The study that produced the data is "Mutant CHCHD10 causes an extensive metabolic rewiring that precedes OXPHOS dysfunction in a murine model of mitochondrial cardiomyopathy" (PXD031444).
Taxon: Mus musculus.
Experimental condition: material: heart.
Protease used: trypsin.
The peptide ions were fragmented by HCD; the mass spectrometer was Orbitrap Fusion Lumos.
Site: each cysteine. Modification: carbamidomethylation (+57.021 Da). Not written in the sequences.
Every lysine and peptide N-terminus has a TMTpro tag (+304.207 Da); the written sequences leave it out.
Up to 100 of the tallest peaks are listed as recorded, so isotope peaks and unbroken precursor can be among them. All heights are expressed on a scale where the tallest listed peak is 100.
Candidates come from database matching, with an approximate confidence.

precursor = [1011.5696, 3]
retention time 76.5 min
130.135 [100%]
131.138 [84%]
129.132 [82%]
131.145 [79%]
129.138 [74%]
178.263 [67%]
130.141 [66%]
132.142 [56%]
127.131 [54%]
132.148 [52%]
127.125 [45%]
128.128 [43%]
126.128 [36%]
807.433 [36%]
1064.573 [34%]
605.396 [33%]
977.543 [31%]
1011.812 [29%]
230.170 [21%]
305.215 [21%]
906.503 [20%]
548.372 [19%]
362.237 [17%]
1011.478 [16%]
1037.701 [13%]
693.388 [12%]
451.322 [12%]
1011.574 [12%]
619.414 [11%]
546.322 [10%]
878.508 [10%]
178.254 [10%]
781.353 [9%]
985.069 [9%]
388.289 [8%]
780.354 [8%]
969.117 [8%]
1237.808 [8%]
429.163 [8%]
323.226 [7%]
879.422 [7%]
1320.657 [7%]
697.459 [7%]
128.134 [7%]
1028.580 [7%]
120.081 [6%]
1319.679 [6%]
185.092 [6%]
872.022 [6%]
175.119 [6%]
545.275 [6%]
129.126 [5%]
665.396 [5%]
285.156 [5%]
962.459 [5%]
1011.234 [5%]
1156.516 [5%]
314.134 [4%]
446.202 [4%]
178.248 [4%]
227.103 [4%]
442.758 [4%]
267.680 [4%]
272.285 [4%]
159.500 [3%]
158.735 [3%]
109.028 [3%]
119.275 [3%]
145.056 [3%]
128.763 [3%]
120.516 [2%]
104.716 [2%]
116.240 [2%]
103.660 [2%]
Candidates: {"GPSFNVASPESDFGVSLKGPK": 0.99}
Elemental formula: C119[13C]21H221N27[15N]6O40 | Calculated mass: 3031.6800 Da | Precursor error: +2.3 ppm | Intensity explained: 81% | Bond coverage: 14 of 20 | Protein match: AHNAK nucleoprotein (Ahnak, E9Q616)
Annotation: 120.081 F immonium, 126.128 reporter ion, 127.125 reporter ion, 127.131 reporter ion, 128.128 reporter ion, 128.134 reporter ion, 129.126 reporter ion, 129.132 reporter ion, 129.138 reporter ion, 130.135 reporter ion, 130.141 reporter ion, 131.138 reporter ion, 131.145 reporter ion, 132.142 reporter ion, 132.148 reporter ion, 185.092 internal PS, 227.103 internal PE, 285.156 internal NVA, 305.215 tag ion, 314.134 internal SPE, 362.237 b1, 429.163 internal PESD, 446.202 internal PSFN, 451.322 y1, 545.275 internal PSFNV, 546.322 b3, 548.372 y2, 605.396 y3, 619.414 y6^2+, 665.396 a4, 693.388 b4, 697.459 y8^2+, 807.433 b5, 872.022 y11^2+, 878.508 a6, 906.503 b6, 977.543 b7, 985.069 y13^2+, 1011.574 p^3+, 1028.580 y14^2+, 1037.701 y4, 1064.573 b8, 1237.808 y6